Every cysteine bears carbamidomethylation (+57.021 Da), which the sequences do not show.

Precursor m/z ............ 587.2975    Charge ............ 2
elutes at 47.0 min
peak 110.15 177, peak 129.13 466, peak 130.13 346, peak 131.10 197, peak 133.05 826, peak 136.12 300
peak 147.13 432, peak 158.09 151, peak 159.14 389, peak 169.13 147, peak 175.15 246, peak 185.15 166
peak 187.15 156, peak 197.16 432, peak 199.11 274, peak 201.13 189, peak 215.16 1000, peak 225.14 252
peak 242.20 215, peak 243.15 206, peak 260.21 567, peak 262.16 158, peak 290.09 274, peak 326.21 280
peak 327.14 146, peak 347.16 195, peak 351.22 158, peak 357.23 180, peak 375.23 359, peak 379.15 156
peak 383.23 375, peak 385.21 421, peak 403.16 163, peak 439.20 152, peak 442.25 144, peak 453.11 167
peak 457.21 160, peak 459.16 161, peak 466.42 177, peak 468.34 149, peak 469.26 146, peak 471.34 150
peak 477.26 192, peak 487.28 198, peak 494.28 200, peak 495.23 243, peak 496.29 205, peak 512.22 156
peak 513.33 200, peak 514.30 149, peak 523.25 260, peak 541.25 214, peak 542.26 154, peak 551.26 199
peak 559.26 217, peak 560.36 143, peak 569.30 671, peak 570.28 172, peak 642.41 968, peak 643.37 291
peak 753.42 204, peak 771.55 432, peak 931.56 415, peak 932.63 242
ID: ELCEGPLDLK, 99%
Share of listed intensity explained: 40%; Backbone bonds with an ion: 5 of 9; Protein match: Uncharacterized protein (Tb07.21H15.440, Q57XR9); Neutral mass: 1172.580 Da
Peak labels: 129.13 [y1-H2O] | 147.13 [y1] | 215.16 [a2] | 225.14 [b2-H2O] | 242.20 [y2-H2O] | 260.21 [y2] | 357.23 [y3-H2O] | 375.23 [y3 or a3] | 385.21 [b3-H2O] | 403.16 [b3] | 466.42 [y8²⁺] | 471.34 [y4-NH3] | 642.41 [y6] | 643.37 [y6 13C] | 753.42 [y7-H2O] | 771.55 [y7] | 931.56 [y8] | 932.63 [y8 13C]

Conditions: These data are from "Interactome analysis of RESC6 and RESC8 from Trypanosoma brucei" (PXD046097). Organism of origin: Trypanosoma brucei. Biotin labelling (100 µM, 20 min), mitochondrial isolation, streptavidin bead pulldown, SDS-aided on-bead precipitation and trypsin digestion; nano-LC on a 65 cm CSH C18 column, Orbitrap Fusion Lumos, DDA with HCD and ion trap MS2. Conditions of this sample: strain: procyclic form 29-13; material: mitochondrial extract; extract: streptavidin pulldown of biotinylated proteins; genotype: RESC8-TurboID, RESC14 RNAi. Protein digestion was performed with trypsin. Data were collected with HCD fragmentation on Orbitrap Fusion Lumos. Fragments were measured at unit resolution, so match them within 0.5 m/z.